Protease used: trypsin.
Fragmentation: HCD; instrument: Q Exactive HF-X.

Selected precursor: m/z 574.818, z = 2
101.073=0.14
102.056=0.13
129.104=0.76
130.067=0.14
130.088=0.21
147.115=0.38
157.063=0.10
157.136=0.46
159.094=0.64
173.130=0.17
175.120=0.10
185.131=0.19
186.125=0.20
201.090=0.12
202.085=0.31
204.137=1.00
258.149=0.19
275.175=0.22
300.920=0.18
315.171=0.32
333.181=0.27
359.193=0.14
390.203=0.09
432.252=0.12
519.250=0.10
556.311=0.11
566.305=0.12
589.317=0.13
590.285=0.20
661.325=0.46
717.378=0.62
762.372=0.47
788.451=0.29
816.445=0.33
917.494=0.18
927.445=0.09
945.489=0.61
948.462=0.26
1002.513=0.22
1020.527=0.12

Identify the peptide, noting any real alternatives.
* VRDFAQVEGK 90%

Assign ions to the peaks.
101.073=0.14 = immonium Q
102.056=0.13 = immonium E
129.104=0.76 = y(1)-H2O
130.067=0.14 = unassigned
130.088=0.21 = y(1)-NH3
147.115=0.38 = y(1)
157.063=0.10 = unassigned
157.136=0.46 = unassigned
159.094=0.64 = unassigned
173.130=0.17 = unassigned
175.120=0.10 = unassigned
185.131=0.19 = unassigned
186.125=0.20 = y(2)-H2O
201.090=0.12 = unassigned
202.085=0.31 = unassigned
204.137=1.00 = y(2)
258.149=0.19 = unassigned
275.175=0.22 = unassigned
300.920=0.18 = unassigned
315.171=0.32 = y(3)-H2O
333.181=0.27 = y(3)
359.193=0.14 = b(6)++
390.203=0.09 = unassigned
432.252=0.12 = y(4)
519.250=0.10 = unassigned
556.311=0.11 = unassigned
566.305=0.12 = p-NH3++
589.317=0.13 = b(5)
590.285=0.20 = unassigned
661.325=0.46 = unassigned
717.378=0.62 = b(6)
762.372=0.47 = unassigned
788.451=0.29 = a(7)
816.445=0.33 = b(7)
917.494=0.18 = a(8)
927.445=0.09 = unassigned
945.489=0.61 = b(8)
948.462=0.26 = unassigned
1002.513=0.22 = b(9)
1020.527=0.12 = unassigned
Apparently also in the isolation window: SNWTAAEDQK [z=2] - 202.085 (b(2)) | 275.175 (y(2)) | 390.203 (y(3)) | 519.250 (y(4)) | 590.285 (y(5)) | 661.325 (y(6)) | 762.372 (y(7))